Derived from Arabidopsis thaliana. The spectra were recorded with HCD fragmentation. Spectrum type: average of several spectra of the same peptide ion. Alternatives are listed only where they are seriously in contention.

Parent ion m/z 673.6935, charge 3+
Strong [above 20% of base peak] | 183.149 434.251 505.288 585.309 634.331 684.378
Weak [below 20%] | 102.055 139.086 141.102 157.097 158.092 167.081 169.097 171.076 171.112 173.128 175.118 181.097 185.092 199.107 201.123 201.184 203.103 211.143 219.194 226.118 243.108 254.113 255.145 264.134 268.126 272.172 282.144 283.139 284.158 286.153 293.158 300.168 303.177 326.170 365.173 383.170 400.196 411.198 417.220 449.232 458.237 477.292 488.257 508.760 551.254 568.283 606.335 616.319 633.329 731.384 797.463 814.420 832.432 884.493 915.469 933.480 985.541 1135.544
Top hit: [iTRAQ8plex]-EAEPTTTTSLVPANQR - 99%
Formula: C78[13C]7H143N24[15N]O31
Protein's organism: Arabidopsis thaliana
Order not fixed by the main ion series: none
Assignments: 175.118 is y1+, 303.177 is y2+, 417.220 is y3+, 488.257 is y4+, 585.309 is y5+, 293.158 is y5++, 684.378 is y6+, 797.463 is y7+, 884.493 is y8+, 985.541 is y9+, 434.251 is b1+, 505.288 is b2+, 634.331 is b3+, 731.384 is b4+, 832.432 is b5+, 933.480 is b6+, 158.092 is y1-NH3+, 286.153 is y2-NH3+, 400.196 is y3-NH3+, 568.283 is y5-NH3+, 616.319 is b3-H2O+, 814.420 is b5-H2O+, 915.469 is b6-H2O+, 477.292 is a2+, 606.335 is a3+, 141.102 is int(PA-CO), 169.097 is int(PA), 171.112 is int(PT-CO), 173.128 is int(SL-CO), 181.097 is int(PT-H2O), 185.092 is int(TT-H2O), 199.107 is int(PT), 201.123 is int(SL), 203.103 is int(TT), 243.108 is int(NQ), 283.139 is int(PAN), 411.198 is int(PANQ), 102.055 is imm(E)